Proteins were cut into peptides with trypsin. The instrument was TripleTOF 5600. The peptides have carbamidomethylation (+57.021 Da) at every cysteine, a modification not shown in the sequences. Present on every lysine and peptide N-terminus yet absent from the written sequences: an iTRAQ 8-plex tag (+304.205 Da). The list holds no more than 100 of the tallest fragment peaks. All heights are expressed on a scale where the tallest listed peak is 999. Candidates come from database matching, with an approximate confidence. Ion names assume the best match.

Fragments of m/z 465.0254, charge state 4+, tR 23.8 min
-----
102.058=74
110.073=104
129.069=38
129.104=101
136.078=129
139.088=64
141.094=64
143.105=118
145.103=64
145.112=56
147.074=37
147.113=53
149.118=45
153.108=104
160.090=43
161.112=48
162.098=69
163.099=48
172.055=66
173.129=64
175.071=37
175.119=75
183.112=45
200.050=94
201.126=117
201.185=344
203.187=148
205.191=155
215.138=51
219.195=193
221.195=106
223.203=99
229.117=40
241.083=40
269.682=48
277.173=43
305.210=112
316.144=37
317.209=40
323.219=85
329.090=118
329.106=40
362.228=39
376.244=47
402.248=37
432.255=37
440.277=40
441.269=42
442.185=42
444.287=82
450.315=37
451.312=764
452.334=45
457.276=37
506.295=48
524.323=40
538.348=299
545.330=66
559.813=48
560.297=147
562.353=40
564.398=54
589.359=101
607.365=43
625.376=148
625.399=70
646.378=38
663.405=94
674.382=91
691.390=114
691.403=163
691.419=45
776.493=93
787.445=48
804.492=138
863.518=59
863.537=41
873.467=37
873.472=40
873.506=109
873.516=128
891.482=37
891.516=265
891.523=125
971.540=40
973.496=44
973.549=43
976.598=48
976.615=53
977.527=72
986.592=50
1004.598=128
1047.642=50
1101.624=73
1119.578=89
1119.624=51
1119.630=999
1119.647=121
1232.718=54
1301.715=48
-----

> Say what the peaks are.
269.682	y2^2
305.210	cleaved tag
451.312	y1
538.348	y2
545.330	b2-NH3
562.353	b2
607.365	y3-H2O
625.376	y3
663.405	a3
674.382	b3-NH3
691.403	b3
776.493	a4
804.492	b4
863.518	a5
873.506	b5-H2O
891.523	b5
986.592	b6-H2O
1004.598	b6
1101.624	b7-H2O
1119.630	b7
1232.718	b8
1301.715	b9-H2O

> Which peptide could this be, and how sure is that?
1. RTEISIDISSK (0.99)

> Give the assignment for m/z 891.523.
m/z 891.523 is due to b5, that is, the first 5 residues (RTEIS), charge 1+.

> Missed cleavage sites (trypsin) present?
Total missed: 1 (after R1).

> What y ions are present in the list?
y1, y2 and y3.

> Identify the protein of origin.
Septin-type G domain-containing protein (SEPTIN9, A0ABI8A1R4), residues 175 to 185.